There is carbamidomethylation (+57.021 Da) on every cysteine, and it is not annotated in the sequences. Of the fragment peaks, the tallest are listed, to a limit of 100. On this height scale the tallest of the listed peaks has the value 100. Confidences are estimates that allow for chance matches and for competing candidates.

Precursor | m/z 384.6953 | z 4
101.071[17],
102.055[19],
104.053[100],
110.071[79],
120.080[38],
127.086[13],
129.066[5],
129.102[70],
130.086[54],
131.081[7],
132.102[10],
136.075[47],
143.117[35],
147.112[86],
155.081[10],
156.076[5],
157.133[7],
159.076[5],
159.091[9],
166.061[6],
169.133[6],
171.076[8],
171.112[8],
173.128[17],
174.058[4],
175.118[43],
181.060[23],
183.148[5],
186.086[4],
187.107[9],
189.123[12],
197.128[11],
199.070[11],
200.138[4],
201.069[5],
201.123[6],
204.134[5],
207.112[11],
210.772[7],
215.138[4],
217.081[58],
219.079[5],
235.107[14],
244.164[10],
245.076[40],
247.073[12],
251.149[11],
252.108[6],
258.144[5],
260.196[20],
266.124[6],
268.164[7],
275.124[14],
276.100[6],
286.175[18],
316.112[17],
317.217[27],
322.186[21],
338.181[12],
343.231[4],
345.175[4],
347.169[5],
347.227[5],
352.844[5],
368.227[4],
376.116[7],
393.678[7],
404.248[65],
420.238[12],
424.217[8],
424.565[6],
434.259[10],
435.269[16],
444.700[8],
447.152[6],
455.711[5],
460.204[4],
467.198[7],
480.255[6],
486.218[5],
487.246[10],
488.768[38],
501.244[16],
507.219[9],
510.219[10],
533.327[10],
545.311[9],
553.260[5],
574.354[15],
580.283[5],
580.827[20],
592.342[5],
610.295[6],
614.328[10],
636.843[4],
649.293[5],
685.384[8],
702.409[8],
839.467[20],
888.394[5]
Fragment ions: 101.071: imm(Q), 102.055: imm(E), 104.053: imm(M), 110.071: imm(H), 129.102: y1-H2O, 130.086: y1-NH3, 147.112: y1, 219.079: a2, 247.073: b2, 258.144: int(GIS), 260.196: y2, 316.112: int(DEA), 317.217: y3, 322.186: int(AIH), 376.116: b3, 404.248: y4, 420.238: y8^2, 447.152: b4, 460.204: int(HHQG), 480.255: y9-NH3^2, 488.768: y9^2, 510.219: b9^2, 545.311: y10^2, 574.354: y6, 580.827: y11^2, 685.384: y7-NH3, 702.409: y7, 839.467: y8
Best hit: MDEAIHHQGISGIK
Assignment confidence: 99%
Modifications: none
Molecular formula: C65H106N20O21S
Calculated mass: 1534.7562 Da
Error: -2.7 ppm
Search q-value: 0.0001
From protein: Vinculin (LOC116293823, A0A6P8HPZ5)

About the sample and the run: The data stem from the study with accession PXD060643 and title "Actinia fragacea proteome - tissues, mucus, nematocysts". The biological source of the sample is Actinia fragacea. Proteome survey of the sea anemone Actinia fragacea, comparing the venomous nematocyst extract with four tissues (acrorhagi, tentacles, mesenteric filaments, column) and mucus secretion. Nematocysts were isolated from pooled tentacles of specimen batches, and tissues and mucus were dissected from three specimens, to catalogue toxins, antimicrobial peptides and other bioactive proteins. Sample details: extract: SDT buffer protein extract, trypsin digest. The protein sample was treated with trypsin for digestion. The measurements used Q Exactive HF as the mass spectrometer and HCD for fragmentation.